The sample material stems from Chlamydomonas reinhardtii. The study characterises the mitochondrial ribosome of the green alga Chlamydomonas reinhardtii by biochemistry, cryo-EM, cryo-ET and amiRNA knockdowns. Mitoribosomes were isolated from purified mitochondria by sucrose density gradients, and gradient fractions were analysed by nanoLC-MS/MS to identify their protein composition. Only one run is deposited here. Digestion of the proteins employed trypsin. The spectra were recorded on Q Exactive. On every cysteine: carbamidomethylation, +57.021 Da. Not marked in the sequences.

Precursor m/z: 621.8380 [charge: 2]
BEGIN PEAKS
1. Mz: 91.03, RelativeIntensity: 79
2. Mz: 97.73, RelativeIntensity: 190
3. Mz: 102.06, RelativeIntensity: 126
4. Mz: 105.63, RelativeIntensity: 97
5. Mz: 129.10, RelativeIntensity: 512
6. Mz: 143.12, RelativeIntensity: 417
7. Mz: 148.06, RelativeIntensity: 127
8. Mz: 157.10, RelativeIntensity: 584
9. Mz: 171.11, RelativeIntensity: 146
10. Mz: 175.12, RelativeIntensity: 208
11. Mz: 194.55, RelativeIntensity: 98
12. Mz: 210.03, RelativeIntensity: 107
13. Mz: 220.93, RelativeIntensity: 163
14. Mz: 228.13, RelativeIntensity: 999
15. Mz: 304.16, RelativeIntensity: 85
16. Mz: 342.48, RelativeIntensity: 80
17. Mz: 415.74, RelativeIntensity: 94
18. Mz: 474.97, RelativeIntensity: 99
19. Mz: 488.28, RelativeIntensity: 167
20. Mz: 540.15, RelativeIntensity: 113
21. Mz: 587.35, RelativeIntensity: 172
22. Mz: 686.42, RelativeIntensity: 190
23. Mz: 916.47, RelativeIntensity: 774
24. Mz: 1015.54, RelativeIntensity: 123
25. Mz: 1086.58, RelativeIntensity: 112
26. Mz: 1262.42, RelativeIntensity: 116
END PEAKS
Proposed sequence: GVAVN[Deamidated]DVVALER
Match confidence: 95%
Modifications: deamidation on N5
Monoisotopic mass: 1241.6616 Da
Error: -0.1 ppm
Cleavages seen: 8 of 11
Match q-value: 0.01
Observed mass: 1241.661 Da
Residues whose order the peaks leave open: G1-V2, N5-D6, A9-L10
Ions assigned:
m/z 102.06: immonium E
m/z 129.10: a2
m/z 143.12: internal VA-CO
m/z 157.10: b2
m/z 171.11: internal VA
m/z 175.12: y1
m/z 228.13: b3
m/z 304.16: y2
m/z 488.28: y4
m/z 587.35: y5
m/z 686.42: y6
m/z 916.47: y8
m/z 1015.54: y9
m/z 1086.58: y10